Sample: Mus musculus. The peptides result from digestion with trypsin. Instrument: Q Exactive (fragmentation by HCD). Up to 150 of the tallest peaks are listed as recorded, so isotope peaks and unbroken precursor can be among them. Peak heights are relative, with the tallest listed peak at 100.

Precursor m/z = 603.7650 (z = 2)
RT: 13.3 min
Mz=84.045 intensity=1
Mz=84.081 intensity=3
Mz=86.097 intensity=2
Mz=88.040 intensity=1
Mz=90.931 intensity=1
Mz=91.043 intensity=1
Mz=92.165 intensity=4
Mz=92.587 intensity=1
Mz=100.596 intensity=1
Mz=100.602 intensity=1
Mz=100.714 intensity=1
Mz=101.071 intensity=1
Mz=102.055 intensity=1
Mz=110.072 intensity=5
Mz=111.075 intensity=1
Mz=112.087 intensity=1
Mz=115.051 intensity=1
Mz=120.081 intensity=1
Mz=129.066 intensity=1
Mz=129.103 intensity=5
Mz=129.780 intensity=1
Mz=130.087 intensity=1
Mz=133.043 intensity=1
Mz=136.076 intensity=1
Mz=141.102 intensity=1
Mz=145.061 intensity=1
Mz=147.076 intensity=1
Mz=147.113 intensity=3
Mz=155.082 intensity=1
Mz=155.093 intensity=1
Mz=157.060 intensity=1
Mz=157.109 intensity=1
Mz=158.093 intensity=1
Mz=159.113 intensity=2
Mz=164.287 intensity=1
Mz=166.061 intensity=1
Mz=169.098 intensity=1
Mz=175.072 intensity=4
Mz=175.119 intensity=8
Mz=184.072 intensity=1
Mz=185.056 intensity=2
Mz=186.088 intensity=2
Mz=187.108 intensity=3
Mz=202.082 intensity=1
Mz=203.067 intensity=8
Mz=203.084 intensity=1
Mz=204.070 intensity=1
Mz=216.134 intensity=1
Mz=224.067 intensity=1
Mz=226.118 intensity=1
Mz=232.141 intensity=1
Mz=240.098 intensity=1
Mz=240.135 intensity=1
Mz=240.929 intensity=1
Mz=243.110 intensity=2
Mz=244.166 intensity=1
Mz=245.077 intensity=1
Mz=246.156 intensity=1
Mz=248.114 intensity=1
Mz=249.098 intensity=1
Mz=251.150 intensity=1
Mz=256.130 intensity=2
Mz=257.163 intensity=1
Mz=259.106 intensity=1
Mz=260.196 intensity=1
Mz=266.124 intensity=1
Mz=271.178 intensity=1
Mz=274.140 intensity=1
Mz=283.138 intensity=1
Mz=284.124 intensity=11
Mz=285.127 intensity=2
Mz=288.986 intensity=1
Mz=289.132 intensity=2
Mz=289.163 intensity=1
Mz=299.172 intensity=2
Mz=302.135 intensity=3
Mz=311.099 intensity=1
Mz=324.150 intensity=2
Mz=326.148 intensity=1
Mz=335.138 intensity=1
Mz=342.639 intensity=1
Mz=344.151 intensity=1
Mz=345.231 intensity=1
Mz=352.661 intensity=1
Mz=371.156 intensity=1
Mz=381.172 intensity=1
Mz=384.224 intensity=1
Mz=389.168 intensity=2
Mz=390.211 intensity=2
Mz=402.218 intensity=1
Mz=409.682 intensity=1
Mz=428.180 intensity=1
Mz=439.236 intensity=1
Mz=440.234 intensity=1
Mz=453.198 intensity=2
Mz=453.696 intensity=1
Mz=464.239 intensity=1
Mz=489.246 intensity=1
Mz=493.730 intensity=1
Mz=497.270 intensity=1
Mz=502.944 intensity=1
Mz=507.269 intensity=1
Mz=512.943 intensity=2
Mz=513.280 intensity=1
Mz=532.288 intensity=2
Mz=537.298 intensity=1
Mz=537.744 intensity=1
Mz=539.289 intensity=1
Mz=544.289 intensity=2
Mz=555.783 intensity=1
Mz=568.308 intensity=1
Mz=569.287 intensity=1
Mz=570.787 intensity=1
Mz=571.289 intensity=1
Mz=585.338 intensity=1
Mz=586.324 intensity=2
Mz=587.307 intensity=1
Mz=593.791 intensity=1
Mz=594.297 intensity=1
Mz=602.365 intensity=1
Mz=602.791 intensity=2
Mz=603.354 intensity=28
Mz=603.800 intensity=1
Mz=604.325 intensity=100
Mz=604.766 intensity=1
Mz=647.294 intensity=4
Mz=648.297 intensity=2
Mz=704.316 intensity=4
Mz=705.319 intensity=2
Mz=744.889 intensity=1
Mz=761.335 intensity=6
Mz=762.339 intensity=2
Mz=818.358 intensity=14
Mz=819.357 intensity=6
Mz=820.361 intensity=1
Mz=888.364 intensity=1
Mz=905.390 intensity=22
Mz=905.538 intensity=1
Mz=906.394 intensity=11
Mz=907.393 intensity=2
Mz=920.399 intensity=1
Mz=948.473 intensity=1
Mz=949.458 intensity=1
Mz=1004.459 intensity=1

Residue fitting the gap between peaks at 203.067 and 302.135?
The peaks are 99.068 apart, matching valine (V) with residue mass 99.068.

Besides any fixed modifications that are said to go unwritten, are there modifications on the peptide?
Yes, carbamidomethylation on C9.

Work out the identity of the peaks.
88.04: a1, 112.09: R-NH3 immonium, 115.05: internal GG, 133.04: C(cam) immonium, 145.06: internal SG, 155.08: internal GP, 157.11: y1-H2O, 158.09: y1-NH3, 159.11: internal SV-CO, 169.10: internal SV-H2O, 175.07: a2, 175.12: y1, 184.07: internal SGG-H2O, 185.06: b2-H2O, 187.11: internal SV, 202.08: internal SGG, 203.07: b2, 204.07: b2 isotope, 259.11: internal SGGG, 274.14: a3, 284.12: b3-H2O, 285.13: b3-H2O isotope, 289.16: y2, 302.14: b3, 344.15: y6-NH3++, 352.66: y6++, 371.16: b4-H2O, 381.17: y7++, 389.17: b4, 390.21: y3, 409.68: y8++, 428.18: b5-H2O, 453.20: y9++, 453.70: y9++ isotope, 493.73: y10-H2O++, 647.29: y5, 648.30: y5 isotope, 704.32: y6, 705.32: y6 isotope, 761.34: y7, 762.34: y7 isotope, 818.36: y8, 819.36: y8 isotope, 820.36: y8 2nd isotope, 888.36: y9-NH3, 905.39: y9, 906.39: y9 isotope, 907.39: y9 2nd isotope, 1004.46: y10

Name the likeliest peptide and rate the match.
#1 DSVSGGGPC(+57.02)TNR (confident)

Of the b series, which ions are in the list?
b2, b3 and b4.

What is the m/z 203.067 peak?
Peak at m/z 203.067, assigned b2: the first 2 residues (DS), charge 1+.